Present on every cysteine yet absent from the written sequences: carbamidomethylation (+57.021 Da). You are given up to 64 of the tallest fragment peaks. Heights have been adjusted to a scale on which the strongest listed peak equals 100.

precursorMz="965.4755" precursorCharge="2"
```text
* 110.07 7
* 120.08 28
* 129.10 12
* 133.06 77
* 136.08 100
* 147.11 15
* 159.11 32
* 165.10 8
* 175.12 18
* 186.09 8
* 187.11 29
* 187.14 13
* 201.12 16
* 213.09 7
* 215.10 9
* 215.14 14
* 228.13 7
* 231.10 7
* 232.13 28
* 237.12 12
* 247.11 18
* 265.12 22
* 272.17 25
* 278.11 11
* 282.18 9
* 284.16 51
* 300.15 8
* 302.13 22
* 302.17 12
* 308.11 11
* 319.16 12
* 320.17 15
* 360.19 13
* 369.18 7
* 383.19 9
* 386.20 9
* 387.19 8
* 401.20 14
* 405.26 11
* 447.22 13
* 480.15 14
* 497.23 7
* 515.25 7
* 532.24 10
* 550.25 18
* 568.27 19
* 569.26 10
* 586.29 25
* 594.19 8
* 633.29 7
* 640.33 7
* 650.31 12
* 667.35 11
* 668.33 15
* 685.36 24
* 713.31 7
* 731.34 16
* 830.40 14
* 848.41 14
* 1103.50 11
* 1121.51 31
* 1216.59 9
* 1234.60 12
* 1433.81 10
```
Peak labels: 133.06 y1 | 232.13 y2 | 319.16 y3 | 386.20 b4 | 515.25 b5 | 586.29 b6 | 685.36 b7 | 848.41 b8 | 1121.51 b11 | 1234.60 b12 | 215.10 y2-NH3 | 302.13 y3-NH3 | 369.18 b4-NH3 | 497.23 b5-H2O | 568.27 b6-H2O | 569.26 b6-NH3 | 667.35 b7-H2O | 668.33 b7-NH3 | 830.40 b8-H2O | 1103.50 b11-H2O | 1216.59 b12-H2O | 129.10 a2 | 159.11 internal SV-CO | 186.09 internal GQ | 187.11 internal SV | 187.14 internal TL-CO | 201.12 internal LS | 213.09 internal TE-H2O | 215.14 internal TL | 231.10 internal TE | 237.12 internal YT-CO | 247.11 internal YT-H2O | 265.12 internal YT | 300.15 internal EAV | 302.17 internal TLS | 387.19 internal SEGI | 401.20 internal TEAV | 136.08 Y immonium
Candidates:
1. VGQTEAVYSEGIYTLSVN (0.99)
Modified residues: none; Formula: C85H132N20O31; Monoisotopic mass: 1928.9367 Da; Precursor mass error: -0.2 ppm; Matched intensity: 66%; Backbone bonds with an ion: 10 of 17; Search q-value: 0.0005; Residues the ladder does not order: V1-T4, S9-G11, Y13-L15

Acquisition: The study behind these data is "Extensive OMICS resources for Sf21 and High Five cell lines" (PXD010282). The study's record names Spodoptera frugiperda and Trichoplusia ni. Recorded for this sample: strain: Sf21; material: cells; extract: tryptic peptides, high pH reversed-phase prefractionated; method: MaxQuant Andromeda peak list, HCD FTMS. The proteins were cleaved with trypsin. Peaks come from MaxQuant's processed lists, in which most multiply charged fragments are given as 1+.